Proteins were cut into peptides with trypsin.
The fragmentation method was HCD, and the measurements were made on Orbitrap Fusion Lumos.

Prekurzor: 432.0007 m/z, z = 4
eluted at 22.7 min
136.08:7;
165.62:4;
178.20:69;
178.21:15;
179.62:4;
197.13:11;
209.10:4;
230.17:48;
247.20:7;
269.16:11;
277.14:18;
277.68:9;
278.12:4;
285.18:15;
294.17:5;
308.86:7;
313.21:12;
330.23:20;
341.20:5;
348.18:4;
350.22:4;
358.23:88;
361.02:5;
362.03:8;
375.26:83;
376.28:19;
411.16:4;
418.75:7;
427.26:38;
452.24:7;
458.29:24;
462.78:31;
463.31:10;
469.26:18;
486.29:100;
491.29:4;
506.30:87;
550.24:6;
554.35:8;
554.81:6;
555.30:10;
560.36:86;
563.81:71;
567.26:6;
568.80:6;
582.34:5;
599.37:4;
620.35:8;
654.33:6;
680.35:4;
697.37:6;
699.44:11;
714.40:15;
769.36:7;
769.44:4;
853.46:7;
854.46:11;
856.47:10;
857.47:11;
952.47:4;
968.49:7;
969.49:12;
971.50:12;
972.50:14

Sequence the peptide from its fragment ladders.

Precursor m/z 432.0007 at 4+ works out to 1723.974 Da neutral mass.

The y ladder begins at 19.018 (water plus a proton) and is read from the C-terminus:
y1 376.28: +357.26 = K(+229.16)
y2 463.31: +87.03 = S
y3 560.36: +97.05 = P
From the last y ion up to MH+: 1164.62 = an unread stretch

b ladder from the N-terminus, baseline proton = 1.007:
b1 358.23: +357.22 = Q with the terminal +229.16
b2 486.29: +128.06 = Q
b3 599.37: +113.08 = L/I
b4 714.40: +115.03 = D

Given the precursor mass, the b ion at 714.40 and the y ion at 560.36 break bonds that are 451.23 apart: an unread stretch

That gives (tmt)-QQLD[451.23]PSK(tmt); these steps do not settle the rest. I and L are not distinguished.

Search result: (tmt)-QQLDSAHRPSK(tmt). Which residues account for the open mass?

Gap 451.23 -> SAHR (451.229)
The whole peptide comes to 1723.974 Da, against 1723.974 measured.

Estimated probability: 99%
What each peak is:
| m/z | ion |
|---|---|
| 209.10 | internal-AH |
| 230.17 | cleaved tag |
| 285.18 | y5+++ |
| 294.17 | internal-HR |
| 308.86 | y6+++ |
| 330.23 | a1 |
| 350.22 | y4-NH3++ |
| 358.23 | b1 |
| 376.28 | y1 |
| 411.16 | internal-DSAH |
| 418.75 | y5-NH3++ |
| 427.26 | y5++ |
| 452.24 | internal-SAHR |
| 458.29 | a2 |
| 462.78 | y6++ |
| 463.31 | y2 |
| 469.26 | b2-NH3 |
| 486.29 | b2 |
| 506.30 | y7++ |
| 554.81 | y8-H2O++ |
| 555.30 | y8-NH3++ |
| 560.36 | y3 |
| 563.81 | y8++ |
| 582.34 | b3-NH3 |
| 599.37 | b3 |
| 620.35 | y9++ |
| 697.37 | b4-NH3 |
| 699.44 | y4-NH3 |
| 714.40 | b4 |
| 854.46 | b6-H2O |